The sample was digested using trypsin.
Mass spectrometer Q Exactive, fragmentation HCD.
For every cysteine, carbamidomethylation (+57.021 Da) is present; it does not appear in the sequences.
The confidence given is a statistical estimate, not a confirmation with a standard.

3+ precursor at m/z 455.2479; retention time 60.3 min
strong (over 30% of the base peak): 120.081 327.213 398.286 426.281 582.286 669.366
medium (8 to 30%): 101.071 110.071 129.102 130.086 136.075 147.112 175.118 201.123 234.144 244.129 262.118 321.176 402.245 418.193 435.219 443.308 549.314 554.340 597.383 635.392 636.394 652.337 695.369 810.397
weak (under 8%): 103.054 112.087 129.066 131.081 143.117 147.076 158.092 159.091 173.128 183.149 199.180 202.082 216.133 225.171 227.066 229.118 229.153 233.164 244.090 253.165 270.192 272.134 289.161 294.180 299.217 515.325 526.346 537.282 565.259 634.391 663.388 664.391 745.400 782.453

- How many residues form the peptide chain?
  Number of residues: 12.

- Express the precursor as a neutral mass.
  The expression (m/z − 1.00728) × 3 evaluates to 1362.722 Da.

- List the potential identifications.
  RLGVQDLFNSSK - very strong, 99%

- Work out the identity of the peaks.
  120.081 -> immonium F | 669.366 -> b6 | 426.281 -> b4 | 582.286 -> y5 | 327.213 -> b3 | 398.286 -> a4 | 129.102 -> y1-H2O | 435.219 -> y4 | 321.176 -> y3 | 101.071 -> immonium Q | 652.337 -> b6-NH3 | 147.112 -> y1 | 234.144 -> y2 | 810.397 -> y7 | 554.340 -> b5 | 201.123 -> int DL-CO | 262.118 -> int FN | 130.086 -> y1-NH3 | 695.369 -> y6 | 418.193 -> y4-NH3 | 270.192 -> b2 | 253.165 -> b2-NH3 | 202.082 -> int NS | 216.133 -> y2-H2O | 244.090 -> int QD | 112.087 -> immonium R-NH3 | 782.453 -> b7 | 526.346 -> a5 | 299.217 -> a3 | 565.259 -> y5-NH3 | 229.118 -> int DL

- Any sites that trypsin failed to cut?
  Missed sites: 1, after R1.

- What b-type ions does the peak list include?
  b2, b3, b4, b5, b6 and b7.

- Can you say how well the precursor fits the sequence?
  Referenced to the computed m/z of 455.2491, the error is -2.7 ppm.

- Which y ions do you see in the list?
  y1, y2, y3, y4, y5, y6 and y7.